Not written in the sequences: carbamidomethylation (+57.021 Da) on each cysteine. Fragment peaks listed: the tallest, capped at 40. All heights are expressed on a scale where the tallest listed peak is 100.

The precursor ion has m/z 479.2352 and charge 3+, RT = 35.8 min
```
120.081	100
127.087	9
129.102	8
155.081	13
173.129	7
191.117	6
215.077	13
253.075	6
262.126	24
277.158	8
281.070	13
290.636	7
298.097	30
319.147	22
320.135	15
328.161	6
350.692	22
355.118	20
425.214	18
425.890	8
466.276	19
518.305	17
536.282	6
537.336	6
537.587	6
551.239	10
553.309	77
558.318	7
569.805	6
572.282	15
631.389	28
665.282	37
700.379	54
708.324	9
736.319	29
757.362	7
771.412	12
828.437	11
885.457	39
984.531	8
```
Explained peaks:
- Imm-F, 120.081
- internal-GP-CO, 127.087
- y1-H2O+, 129.102
- internal-GP, 155.081
- y4++, 277.158
- b2+, 298.097
- y5++, 350.692
- b3+, 355.118
- y12+++, 425.890
- y3+, 466.276
- y4-NH3+, 536.282
- b5+, 551.239
- y4+, 553.309
- y11++, 569.805
- b7+, 665.282
- y5+, 700.379
- a8+, 708.324
- b8+, 736.319
- y6+, 771.412
- y7+, 828.437
- y8+, 885.457
- y9+, 984.531
Best hit: CHGPVGGAFSYRK - firm
Modifications: only the fixed ones; Theoretical neutral mass: 1434.6827 Da

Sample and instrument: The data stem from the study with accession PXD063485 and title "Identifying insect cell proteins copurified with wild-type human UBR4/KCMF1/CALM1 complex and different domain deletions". Taxonomy: Trichoplusia ni. Proteins were digested with trypsin. Peptides were fragmented with HCD and the spectra were recorded on Orbitrap Exploris 480.